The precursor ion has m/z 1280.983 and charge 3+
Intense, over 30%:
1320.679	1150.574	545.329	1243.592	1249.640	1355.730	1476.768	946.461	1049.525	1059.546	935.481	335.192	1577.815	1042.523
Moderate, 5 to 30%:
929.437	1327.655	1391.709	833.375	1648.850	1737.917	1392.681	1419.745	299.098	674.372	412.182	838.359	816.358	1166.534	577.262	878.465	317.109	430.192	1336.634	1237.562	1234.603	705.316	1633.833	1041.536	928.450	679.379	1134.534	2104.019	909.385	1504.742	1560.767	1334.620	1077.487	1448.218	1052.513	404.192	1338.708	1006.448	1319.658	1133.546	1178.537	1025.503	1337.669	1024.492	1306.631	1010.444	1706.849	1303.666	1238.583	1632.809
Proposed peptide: DNSLFQQLLKPAPPTSPDNEATGVAVTNGGFEPISTK
Chance of being right: 99%
Other possibilities: none close
Molecular formula: C169H266N44O58
Monoisotopic mass: 3839.9218 Da
Matched intensity: 76%
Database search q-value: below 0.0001
Protein: peptidylprolyl isomerase (Esi_0059_0047, D8LQ53)
Location: 174-210
Observed mass: 3839.927 Da
Order not fixed by the main ion series: D1-S3, P11-A12, P13-S16, P17-E20, G30-F31, P33-I34, S35-K37
Peak labels: b3-H2O at 299.10, b3 at 317.11, y3 at 335.19, int. FQQ at 404.19, b4-H2O at 412.18, b4 at 430.19, y5 at 545.33, b5 at 577.26, y6 at 674.37, b6 at 705.32, b7-NH3 at 816.36, b7 at 833.38, y8 at 878.47, b8-H2O at 928.45, b8-NH3 at 929.44, y9 at 935.48, b8 at 946.46, b9-H2O at 1041.54, b9-NH3 at 1042.52, y10 at 1049.53, y21^2+ at 1052.51, b9 at 1059.55, y11-NH3 at 1133.55, y11 at 1150.57, y25-H2O^2+ at 1234.60, y12 at 1249.64, y13 at 1320.68, y27^2+ at 1327.66, b26-NH3^2+ at 1337.67, b12-NH3 at 1338.71, b12 at 1355.73, y28^2+ at 1391.71, y14 at 1419.75, y15 at 1476.77, y16 at 1577.82, y17 at 1648.85, b16 at 1737.92, y21 at 2104.02

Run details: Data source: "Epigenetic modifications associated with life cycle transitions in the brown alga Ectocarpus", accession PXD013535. Sample origin: Ectocarpus siliculosus. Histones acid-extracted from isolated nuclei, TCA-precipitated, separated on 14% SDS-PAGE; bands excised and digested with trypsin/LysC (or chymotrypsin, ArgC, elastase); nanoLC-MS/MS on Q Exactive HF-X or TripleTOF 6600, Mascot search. Recorded for this sample: strain: Ec32; material: histones from isolated nuclei; extract: acid-extracted histones, SDS-PAGE gel band, protease digest. The protease used was trypsin. Spectra were acquired by HCD fragmentation; the instrument was Q Exactive HF-X.